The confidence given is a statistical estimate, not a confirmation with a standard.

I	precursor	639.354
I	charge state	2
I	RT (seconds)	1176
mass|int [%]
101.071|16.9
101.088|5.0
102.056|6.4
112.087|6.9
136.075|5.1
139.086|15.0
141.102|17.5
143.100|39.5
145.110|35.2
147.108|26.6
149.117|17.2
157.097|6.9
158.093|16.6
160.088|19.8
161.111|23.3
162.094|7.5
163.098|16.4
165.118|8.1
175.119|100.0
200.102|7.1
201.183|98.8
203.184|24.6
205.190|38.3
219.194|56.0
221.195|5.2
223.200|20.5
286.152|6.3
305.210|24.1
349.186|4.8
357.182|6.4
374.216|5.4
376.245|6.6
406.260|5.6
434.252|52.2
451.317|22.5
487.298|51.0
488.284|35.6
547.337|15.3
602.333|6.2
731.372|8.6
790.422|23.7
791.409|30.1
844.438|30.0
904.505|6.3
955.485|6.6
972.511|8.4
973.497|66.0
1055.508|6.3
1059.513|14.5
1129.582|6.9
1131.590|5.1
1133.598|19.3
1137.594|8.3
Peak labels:
175.119 y1
374.216 y3
487.298 y4
602.333 y5
731.372 y6
844.438 y7
434.252 b1
547.337 b2
791.409 b4
904.505 b5
158.093 y1-NH3
357.182 y3-NH3
406.260 a1
101.071 imm(Q)
102.056 imm(E)
112.087 imm(R-NH3)
305.210 cleaved tag
Leading candidate: [iTRAQ8plex]-ELEDLQAR
Confidence in the match: firm, 98%
Could also be: none in contention
Theoretical neutral mass: 1276.6930 Da
Explained intensity: 35%
Cleavages seen: 6 of 7
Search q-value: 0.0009
Protein match: Zgc:172323 (A0A3Q1GNT2)
Location: 339-346
Organism: Acanthochromis polyacanthus
Order taken from the database: Q6-A7

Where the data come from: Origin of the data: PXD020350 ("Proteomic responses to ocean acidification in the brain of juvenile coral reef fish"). The sample comes from Acanthochromis polyacanthus. Conditions of this sample: material: whole brain; time: juvenile, 5 weeks old; extract: protein, tryptic peptides, SCX fractionated; mixed channels: control and elevated CO2 (short-term, long-term, inter-generational) for sensitive and tolerant parental phenotypes. The proteins were cleaved with trypsin. MS/MS acquired on Q Exactive HF.